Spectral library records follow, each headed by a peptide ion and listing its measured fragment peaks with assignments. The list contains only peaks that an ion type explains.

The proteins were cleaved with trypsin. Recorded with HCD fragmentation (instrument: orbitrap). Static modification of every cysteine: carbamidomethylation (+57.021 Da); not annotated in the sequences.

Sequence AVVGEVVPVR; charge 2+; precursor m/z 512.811
-----
129.1029:311 VG-28 internal
143.1179:447 a2
157.0977:80 VG internal
171.1125:630 b2
175.1201:121 y1
270.1824:77 b3
286.1379:105 VGE internal
371.2399:225 y3
470.3087:215 y4
569.3758:245 y5
698.4164:141 y6
755.4435:999 y7
854.5070:508 y8
-----
Posterior probability: 0.99